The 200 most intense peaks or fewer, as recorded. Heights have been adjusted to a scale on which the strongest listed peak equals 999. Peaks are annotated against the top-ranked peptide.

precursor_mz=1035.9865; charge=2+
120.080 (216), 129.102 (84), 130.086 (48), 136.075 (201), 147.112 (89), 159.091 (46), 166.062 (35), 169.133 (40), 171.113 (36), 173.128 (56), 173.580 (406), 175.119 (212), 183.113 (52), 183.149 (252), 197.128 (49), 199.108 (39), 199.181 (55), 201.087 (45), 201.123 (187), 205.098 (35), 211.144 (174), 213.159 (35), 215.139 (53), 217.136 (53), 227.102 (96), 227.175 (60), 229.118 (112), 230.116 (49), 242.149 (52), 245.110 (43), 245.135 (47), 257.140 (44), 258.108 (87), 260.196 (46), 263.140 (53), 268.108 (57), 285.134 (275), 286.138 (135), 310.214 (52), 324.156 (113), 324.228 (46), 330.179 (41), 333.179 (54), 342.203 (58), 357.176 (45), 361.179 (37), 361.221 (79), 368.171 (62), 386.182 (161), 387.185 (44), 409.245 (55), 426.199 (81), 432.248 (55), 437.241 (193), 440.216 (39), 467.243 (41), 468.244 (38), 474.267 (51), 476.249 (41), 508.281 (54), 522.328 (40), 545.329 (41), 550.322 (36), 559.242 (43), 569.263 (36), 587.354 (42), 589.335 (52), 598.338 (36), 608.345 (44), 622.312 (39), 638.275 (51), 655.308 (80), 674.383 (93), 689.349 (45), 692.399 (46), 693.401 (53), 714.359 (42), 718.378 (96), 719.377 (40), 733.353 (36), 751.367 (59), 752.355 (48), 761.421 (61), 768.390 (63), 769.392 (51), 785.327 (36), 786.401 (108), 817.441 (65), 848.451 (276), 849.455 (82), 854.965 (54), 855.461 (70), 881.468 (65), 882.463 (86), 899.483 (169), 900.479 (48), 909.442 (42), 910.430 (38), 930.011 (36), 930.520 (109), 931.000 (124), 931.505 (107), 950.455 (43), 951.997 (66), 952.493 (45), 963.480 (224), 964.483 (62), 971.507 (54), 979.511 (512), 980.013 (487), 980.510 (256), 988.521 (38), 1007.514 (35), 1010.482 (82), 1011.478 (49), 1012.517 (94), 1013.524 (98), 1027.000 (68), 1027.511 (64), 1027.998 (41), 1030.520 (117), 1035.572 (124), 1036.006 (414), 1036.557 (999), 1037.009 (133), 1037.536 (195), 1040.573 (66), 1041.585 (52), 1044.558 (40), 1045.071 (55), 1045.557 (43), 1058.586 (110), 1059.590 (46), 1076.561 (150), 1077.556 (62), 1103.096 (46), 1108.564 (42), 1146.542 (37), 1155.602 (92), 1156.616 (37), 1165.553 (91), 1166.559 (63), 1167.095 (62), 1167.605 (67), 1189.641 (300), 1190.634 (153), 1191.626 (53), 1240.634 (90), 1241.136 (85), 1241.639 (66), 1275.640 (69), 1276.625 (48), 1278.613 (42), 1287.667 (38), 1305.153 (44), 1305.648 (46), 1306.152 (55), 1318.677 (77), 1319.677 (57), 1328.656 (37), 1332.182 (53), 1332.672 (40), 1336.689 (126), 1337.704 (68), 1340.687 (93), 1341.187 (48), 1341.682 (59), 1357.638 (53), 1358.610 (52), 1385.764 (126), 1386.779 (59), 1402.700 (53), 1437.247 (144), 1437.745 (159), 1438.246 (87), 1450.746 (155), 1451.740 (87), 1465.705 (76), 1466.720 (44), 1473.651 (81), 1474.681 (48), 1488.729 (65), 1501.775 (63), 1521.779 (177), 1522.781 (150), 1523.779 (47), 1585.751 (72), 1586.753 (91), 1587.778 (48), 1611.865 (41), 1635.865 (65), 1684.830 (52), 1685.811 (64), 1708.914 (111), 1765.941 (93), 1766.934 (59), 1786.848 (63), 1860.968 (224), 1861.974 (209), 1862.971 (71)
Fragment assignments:
- 147.112: y1 +K
- 333.179: y3 +AD
- 432.248: y4 +V
- 545.329: y5 +L
- 692.399: y6 +F
- 1358.610: y12
- 1473.651: y13 +D
- 1586.753: y14 +I
- 1685.811: y15 +V
- 1786.848: y16 +T
- 285.134: b2 +FH
- 386.182: b3 +T
- 598.338: b5 +VI
- 129.102: y1-H2O
- 130.086: y1-NH3
- 245.110: y2-NH3
- 674.383: y6-H2O
- 368.171: b3-H2O
- 467.243: b4-H2O
- 257.140: a2
- 1027.000: prec-H2O^2
- 120.080: Imm-F
- 387.185: b3+i
ID: FHTVIDGEC[Trioxidation]SEIFLVADK
Match probability: 35%
Observed mass: 2069.958 Da

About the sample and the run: Source species: Mus musculus. Sample conditions: material: lacrimal gland; strain: BALB/c; health: healthy control; time: 38 weeks of age; extract: urea lysate, S-Trap tryptic digest. The sample was digested using trypsin. Acquisition: HCD on Orbitrap Fusion ETD.